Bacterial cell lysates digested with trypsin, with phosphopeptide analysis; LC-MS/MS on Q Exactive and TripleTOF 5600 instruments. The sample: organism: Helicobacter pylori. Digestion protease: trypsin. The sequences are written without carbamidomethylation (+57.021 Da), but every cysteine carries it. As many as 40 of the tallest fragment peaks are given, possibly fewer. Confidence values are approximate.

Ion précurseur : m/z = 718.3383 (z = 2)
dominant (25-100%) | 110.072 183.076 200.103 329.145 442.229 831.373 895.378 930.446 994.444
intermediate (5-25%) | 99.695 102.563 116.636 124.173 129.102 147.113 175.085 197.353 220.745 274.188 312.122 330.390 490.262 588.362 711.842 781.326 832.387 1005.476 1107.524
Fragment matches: 183.076 (b2-NH3) | 200.103 (b2) | 274.188 (y2) | 312.122 (b3-NH3) | 329.145 (b3) | 442.229 (b4) | 781.326 (y6) | 831.373 (y7-CH4SO) | 895.378 (y7) | 930.446 (y8-CH4SO) | 994.444 (y8) | 1107.524 (y9)
Interpretation: AQELVNACM(ox)EVR (very high)
Chemical formula: C57H98N18O21S2
Mass error: +1.7 ppm
Share of listed intensity explained: 68%
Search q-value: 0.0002
Residues the ladder does not order: A1-Q2, A7-E10, V11-R12